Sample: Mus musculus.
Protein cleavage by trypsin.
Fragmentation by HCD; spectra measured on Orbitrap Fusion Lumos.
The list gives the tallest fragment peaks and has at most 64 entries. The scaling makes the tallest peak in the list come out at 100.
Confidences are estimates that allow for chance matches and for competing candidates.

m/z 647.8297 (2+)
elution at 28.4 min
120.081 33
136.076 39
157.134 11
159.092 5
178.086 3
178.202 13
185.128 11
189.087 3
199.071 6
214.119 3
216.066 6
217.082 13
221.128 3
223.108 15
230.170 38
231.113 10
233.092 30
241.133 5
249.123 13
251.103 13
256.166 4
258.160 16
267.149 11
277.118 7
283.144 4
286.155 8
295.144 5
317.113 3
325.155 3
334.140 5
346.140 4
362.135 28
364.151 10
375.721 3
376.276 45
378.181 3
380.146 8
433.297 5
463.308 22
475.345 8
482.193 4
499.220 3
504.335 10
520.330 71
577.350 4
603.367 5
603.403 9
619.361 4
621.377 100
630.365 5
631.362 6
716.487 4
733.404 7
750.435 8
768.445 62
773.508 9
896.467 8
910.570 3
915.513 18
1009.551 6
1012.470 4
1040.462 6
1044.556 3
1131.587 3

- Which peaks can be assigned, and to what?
  120.081 Imm-F; 136.076 Imm-Y; 189.087 int. SE-CO; 199.071 int. SE-H2O; 217.082 int. SE; 221.128 int. FT-CO; 223.108 a2+; 230.170 cleaved tag; 231.113 int. FT-H2O; 233.092 b2-H2O+; 249.123 int. FT; 251.103 b2+; 267.149 int. FF-CO; 277.118 int. EF; 295.144 int. FF; 346.140 int. SEF-H2O; 362.135 b3-H2O+; 364.151 int. SEF; 375.721 y5-H2O++; 376.276 y1+; 380.146 b3+; 463.308 y2+; 520.330 y3+; 603.367 y4-H2O+; 621.377 y4+; 750.435 y5-H2O+; 768.445 y5+; 915.513 y6+; 1044.556 y7+; 1131.587 y8+

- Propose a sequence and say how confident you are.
  1. YSEFFTGSK[+229.1629]: very high, 99%

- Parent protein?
  45 kDa calcium-binding protein (Sdf4, Q61112), residues 341 to 349.

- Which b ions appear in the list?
  b2 and b3.